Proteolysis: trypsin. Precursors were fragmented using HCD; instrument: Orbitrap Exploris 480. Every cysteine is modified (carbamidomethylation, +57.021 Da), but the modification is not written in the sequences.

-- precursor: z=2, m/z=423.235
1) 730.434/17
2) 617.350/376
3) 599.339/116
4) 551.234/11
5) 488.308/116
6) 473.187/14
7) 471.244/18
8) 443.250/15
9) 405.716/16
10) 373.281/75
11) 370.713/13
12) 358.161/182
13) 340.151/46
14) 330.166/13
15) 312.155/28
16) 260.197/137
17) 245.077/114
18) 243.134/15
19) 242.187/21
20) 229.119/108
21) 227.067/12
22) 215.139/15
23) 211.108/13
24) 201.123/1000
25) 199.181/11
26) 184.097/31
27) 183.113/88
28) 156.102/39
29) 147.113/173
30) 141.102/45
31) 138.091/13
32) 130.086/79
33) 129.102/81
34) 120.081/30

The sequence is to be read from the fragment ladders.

Given a precursor m/z of 423.235 and a charge of 2+, the neutral mass equals 844.455 Da.

y ladder as read from the C-terminus, with water plus a proton (19.018) as the base:
y1 147.113: +128.095 = K
y2 260.197: +113.084 = L/I
y3 373.281: +113.084 = L/I
y4 488.308: +115.027 = D
y5 617.350: +129.042 = E
y6 730.434: +113.084 = L/I
From the final y ion to the whole peptide (MH+): 115.03 = D

Stepping through the b ions from the N-terminus, beginning from a proton (1.007):
b2 229.119: +228.112 = a mass that would fit D + L/I, or E + V, or M + P
b3 358.161: +129.042 = E
b4 473.187: +115.026 = D
What is left from the last b ion to MH+ less water: 354.27 = residues not identified by this step

Peptide matched to the spectrum: DLEDLLK, computed mass 844.454 Da. Telling L from I takes more than these masses.

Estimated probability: 99%
Assigned peaks: a(2) (201.123), y(5) (617.350), b(3) (358.161), y(1) (147.113), y(2) (260.197), y(5)-H2O (599.339), y(4) (488.308), internal ED (245.077), b(2) (229.119), y(1)-H2O (129.102), y(1)-NH3 (130.086), y(3) (373.281), b(3)-H2O (340.151), y(2)-H2O (242.187), internal LEDL (471.244), y(6) (730.434), internal LE-CO (215.139), internal LE (243.134), b(4) (473.187), a(3) (330.166), b(2)-H2O (211.108), internal ED-H2O (227.067)